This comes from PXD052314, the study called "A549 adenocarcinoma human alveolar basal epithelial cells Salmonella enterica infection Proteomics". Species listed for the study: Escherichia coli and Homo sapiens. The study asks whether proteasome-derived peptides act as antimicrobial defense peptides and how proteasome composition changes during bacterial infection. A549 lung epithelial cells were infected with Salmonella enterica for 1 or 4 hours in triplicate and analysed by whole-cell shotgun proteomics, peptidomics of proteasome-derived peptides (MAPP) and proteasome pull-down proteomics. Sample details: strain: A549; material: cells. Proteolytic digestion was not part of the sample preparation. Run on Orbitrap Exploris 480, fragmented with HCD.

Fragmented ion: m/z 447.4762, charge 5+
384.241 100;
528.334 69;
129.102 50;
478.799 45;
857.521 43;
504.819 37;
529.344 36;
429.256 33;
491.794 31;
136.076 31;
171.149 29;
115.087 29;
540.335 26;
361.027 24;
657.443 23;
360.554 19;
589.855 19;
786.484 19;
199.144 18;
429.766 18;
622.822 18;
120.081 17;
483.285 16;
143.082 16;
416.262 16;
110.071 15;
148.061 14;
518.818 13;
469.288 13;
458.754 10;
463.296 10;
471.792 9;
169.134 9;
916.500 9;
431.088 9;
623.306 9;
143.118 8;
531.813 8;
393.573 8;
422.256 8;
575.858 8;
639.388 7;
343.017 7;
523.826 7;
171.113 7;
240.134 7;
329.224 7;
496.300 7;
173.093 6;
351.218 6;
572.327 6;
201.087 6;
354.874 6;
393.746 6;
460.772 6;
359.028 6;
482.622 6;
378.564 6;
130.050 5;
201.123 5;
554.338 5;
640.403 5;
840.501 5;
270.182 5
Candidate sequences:
#1 AAAKIRKENPVVVAEKIQRI (prob. 99%)
Formula: C99H177N31O27
Calculated monoisotopic mass: 2232.3430 Da
Cleavages seen: 9 of 19
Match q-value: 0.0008
Source protein: AN1-type zinc finger protein 5 (ZFAND5, O76080)
Protein positions: 194-213
Species: Homo sapiens
Measured neutral mass: 2232.345 Da
Residues the ladder does not order: A3-N9, P10-V11, Q18-I20
Explained peaks: 115.087 a2, 143.082 b2, 143.118 internal-VA-CO, 171.113 internal-VA, 171.149 internal-VV-CO, 173.093 internal-AE-CO, 199.144 internal-VV, 201.087 internal-AE, 270.182 internal-VVA, 329.224 y5(2+), 393.573 b11(3+), 393.746 y6(2+), 416.262 y3, 478.799 y8(2+), 483.285 b9-NH3(2+), 491.794 b9(2+), 528.334 y9(2+), 529.344 y4, 531.813 b10-NH3(2+), 589.855 b11(2+), 639.388 b12(2+), 657.443 y5, 786.484 y6, 840.501 y7-NH3, 857.521 y7